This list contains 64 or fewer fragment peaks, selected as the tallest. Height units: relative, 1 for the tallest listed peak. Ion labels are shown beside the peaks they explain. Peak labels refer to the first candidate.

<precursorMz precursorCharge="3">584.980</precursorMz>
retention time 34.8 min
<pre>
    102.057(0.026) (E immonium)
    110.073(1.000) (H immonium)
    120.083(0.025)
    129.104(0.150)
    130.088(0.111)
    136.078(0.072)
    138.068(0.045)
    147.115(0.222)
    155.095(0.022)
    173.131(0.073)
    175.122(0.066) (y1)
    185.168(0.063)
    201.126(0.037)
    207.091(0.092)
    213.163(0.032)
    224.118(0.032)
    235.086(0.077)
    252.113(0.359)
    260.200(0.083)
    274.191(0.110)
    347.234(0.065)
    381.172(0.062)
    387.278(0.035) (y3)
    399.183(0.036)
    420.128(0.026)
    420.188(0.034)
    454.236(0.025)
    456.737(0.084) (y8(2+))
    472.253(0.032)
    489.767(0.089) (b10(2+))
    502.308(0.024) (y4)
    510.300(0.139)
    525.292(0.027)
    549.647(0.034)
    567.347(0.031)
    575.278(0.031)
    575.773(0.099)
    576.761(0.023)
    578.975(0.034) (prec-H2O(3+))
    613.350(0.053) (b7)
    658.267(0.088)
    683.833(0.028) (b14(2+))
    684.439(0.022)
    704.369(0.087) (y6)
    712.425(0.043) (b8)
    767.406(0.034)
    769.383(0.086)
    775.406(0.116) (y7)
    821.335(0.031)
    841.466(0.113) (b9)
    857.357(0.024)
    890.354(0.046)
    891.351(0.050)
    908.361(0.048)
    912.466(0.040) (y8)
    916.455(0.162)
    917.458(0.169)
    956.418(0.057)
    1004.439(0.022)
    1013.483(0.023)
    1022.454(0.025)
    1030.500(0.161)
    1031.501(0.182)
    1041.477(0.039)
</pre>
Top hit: RAGASLGVEHASDDVIR
Confidence: 99%
Modified residues: none
Monoisotopic mass: 1751.8915 Da
Matched intensity: 34%
Backbone bonds with an ion: 8 of 16
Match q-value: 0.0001
Protein: Ribonuclease M5 (rnmV, A0A1D2L0G5)
Location: 89-105
Neutral mass: 1751.918 Da
Residues the ladder does not order: R1-G7, S12-D13, V15-I16
Another precursor seems to contribute: HNFGSDYSLK (2+, m/z 584.28): 147.115 -> y1, 252.113 -> b2, 260.200 -> y2, 347.234 -> y3, 399.183 -> b3, 510.300 -> y4, 658.267 -> b6, 769.383 -> y7, 821.335 -> b7, 908.361 -> b8, 916.455 -> y8, 1030.500 -> y9

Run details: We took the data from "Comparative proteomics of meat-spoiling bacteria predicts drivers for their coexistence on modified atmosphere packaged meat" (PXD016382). Recorded for this sample: material: bacterial cells; medium: meat simulation medium; time: exponential growth phase. Peptides were generated by digestion with trypsin. The peptide ions were fragmented by HCD; the mass spectrometer was Q Exactive HF-X.